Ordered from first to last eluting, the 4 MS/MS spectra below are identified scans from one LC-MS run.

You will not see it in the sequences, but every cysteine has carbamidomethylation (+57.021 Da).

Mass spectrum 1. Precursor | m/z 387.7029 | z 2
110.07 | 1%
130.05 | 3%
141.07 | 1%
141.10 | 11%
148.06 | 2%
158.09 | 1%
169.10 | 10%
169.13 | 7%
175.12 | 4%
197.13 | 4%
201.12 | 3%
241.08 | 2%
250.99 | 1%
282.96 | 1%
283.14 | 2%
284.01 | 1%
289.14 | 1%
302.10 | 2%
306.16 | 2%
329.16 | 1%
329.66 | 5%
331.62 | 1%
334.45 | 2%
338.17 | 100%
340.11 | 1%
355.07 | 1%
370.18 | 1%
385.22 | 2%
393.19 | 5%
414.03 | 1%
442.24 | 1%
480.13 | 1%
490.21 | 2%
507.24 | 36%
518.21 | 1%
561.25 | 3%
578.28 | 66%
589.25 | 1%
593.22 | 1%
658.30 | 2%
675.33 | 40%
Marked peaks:
338.17: y6²⁺
578.28: y5
675.33: y6
507.24: y4
141.10: PA-CO internal
169.10: PA internal
169.13: a2
329.66: y6-NH3²⁺
393.19: y3
197.13: b2
175.12: y1
561.25: y5-NH3
490.21: y4-NH3
283.14: PAN internal
658.30: y6-NH3
306.16: y2
329.16: y6-H2O²⁺
370.18: PANS internal
158.09: y1-NH3
289.14: y2-NH3
Plausible peptides:
* VPANSMR, probability 0.99
Modified residues: none
Molecular formula: C31H55N11O10S
Calculated mass: 773.3854 Da
Error: +7.5 ppm
Backbone bonds with an ion: 6 of 6
Neutral mass: 773.391 Da
Residues the ladder does not order: none

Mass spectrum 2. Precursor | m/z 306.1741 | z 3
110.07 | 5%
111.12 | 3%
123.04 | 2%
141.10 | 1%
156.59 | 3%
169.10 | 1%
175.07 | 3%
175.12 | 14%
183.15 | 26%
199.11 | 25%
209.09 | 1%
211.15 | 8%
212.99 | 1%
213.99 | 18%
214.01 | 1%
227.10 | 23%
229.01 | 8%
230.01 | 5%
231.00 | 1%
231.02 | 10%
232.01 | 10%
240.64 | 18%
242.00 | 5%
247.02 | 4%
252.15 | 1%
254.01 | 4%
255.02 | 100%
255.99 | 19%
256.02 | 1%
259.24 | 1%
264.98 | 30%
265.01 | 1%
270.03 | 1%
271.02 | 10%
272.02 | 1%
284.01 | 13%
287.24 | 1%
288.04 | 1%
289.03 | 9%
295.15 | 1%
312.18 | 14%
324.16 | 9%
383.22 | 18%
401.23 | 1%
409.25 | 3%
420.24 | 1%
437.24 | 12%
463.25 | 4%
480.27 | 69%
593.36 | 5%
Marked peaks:
480.27: y4
183.15: PL-CO internal
199.11: a2
227.10: b2
383.22: y3
240.64: y4²⁺
175.12: y1
312.18: y2
437.24: b4
324.16: b3
211.15: PL internal
110.07: H immonium
593.36: y5
463.25: y4-NH3
409.25: a4
156.59: y2²⁺
169.10: PA internal
209.09: b2-H2O
401.23: y7-H2O²⁺
295.15: y2-NH3
141.10: PA-CO internal
Plausible peptides:
* PEPLPAHR, probability 0.99
Modified residues: none
Molecular formula: C41H65N13O11
Calculated mass: 915.4926 Da
Error: +8.5 ppm
Backbone bonds with an ion: 6 of 7
Neutral mass: 915.500 Da
Residues the ladder does not order: P1-E2

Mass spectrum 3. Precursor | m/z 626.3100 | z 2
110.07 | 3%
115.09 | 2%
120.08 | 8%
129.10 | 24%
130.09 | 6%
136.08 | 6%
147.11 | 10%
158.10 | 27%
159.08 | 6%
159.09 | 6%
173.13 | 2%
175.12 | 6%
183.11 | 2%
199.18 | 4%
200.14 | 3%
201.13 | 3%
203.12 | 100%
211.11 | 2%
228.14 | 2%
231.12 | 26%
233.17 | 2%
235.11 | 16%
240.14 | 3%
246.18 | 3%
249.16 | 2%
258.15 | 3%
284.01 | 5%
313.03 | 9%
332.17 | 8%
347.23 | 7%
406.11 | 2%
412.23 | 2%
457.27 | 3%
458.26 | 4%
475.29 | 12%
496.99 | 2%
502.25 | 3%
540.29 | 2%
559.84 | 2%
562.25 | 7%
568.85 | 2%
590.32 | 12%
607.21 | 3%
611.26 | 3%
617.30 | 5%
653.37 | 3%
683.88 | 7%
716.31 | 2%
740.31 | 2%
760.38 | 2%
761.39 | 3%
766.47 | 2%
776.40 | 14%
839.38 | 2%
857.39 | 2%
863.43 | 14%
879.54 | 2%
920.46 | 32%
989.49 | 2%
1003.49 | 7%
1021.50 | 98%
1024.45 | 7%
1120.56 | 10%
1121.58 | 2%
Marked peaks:
203.12: a2
1021.50: y9
920.46: y8
231.12: b2
129.10: y1-H2O
776.40: y6
863.43: y7
475.29: y4
590.32: y5
147.11: y1
332.17: b3
1003.49: y9-H2O
347.23: y3
130.09: y1-NH3
159.08: TG internal
159.09: W immonium
617.30: p-H2O²⁺
458.26: y4-NH3
258.15: VTG internal
502.25: y9-H2O²⁺
201.13: VT internal
240.14: VTG-H2O internal
246.18: y2
173.13: VT-CO internal
183.11: VT-H2O internal
Plausible peptides:
* MVTGSWDQTVK, probability 0.99
Modified residues: none
Molecular formula: C54H86N14O18S
Calculated mass: 1250.5965 Da
Error: +7.1 ppm
Backbone bonds with an ion: 9 of 10
Neutral mass: 1250.605 Da
Residues the ladder does not order: M1-V2

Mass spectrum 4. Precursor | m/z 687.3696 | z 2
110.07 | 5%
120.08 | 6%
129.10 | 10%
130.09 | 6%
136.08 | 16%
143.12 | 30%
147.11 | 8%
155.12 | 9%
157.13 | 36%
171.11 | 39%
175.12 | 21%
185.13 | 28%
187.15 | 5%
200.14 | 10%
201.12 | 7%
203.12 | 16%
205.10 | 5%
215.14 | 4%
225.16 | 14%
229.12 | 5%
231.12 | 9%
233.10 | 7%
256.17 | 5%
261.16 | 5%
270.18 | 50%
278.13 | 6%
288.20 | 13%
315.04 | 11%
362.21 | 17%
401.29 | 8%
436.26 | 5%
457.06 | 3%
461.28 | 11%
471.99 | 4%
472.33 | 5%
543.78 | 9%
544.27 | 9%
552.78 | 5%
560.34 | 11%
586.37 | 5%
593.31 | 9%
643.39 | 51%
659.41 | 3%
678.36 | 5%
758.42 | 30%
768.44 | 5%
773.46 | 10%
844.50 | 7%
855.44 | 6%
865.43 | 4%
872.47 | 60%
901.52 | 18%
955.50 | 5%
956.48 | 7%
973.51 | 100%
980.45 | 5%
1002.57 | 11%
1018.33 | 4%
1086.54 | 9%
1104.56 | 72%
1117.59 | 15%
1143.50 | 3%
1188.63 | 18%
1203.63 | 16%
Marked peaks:
973.51: y9
1104.56: y10
872.47: y8
643.39: y6
270.18: b3
171.11: b2
157.13: AI-CO internal
758.42: y7
143.12: a2
185.13: AI internal
175.12: y1
1203.63: y11
203.12: VM-CO internal
288.20: y2
1086.54: b11
544.27: y10-NH3²⁺
231.12: VM internal
543.78: y10-H2O²⁺
593.31: y11-H2O²⁺
401.29: y3
233.10: MT internal
956.48: y9-NH3
855.44: y8-NH3
955.50: y9-H2O
552.78: y10²⁺
678.36: p-H2O²⁺
586.37: y5
472.33: y4
205.10: MT-CO internal
Plausible peptides:
* GIVMTNDGNAILR, probability 0.99
Modified residues: none
Molecular formula: C57H100N18O19S
Calculated mass: 1372.7133 Da
Error: +8.3 ppm
Backbone bonds with an ion: 11 of 12
Neutral mass: 1372.725 Da
Residues the ladder does not order: G1-I2

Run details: The sample analysed here came from Homo sapiens. MS2 fragmentation method: HCD.